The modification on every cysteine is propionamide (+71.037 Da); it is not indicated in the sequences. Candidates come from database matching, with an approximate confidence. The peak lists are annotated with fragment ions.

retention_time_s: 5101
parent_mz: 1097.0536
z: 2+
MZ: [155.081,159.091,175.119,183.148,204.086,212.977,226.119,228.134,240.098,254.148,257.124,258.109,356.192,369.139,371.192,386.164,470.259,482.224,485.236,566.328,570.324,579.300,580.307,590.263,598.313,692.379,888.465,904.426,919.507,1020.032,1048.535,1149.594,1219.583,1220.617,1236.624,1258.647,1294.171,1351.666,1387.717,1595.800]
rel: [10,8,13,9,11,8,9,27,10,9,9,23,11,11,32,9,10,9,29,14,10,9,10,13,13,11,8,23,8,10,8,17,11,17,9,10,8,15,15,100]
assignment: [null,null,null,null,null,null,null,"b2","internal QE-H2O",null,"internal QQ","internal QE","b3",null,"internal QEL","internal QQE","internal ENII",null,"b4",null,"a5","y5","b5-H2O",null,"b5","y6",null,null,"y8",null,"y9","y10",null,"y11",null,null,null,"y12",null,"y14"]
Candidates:
#1 VQQELPFMATENIIMAMVK: highly likely, 90%
Modified residues: none | Elemental formula: C97H161N23O28S3 | Calculated monoisotopic mass: 2192.1044 Da | Precursor error: -5.3 ppm | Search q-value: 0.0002 | Protein's organism: Bos taurus

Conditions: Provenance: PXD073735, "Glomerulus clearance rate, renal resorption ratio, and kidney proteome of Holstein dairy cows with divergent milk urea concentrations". Taxon: Bos taurus. Sample conditions: strain: German Holstein; material: kidney cortex and medulla; medium: total mixed ration, 15% crude protein. The enzyme used for digestion was trypsin. The experiment used Q Exactive HF as its mass spectrometer.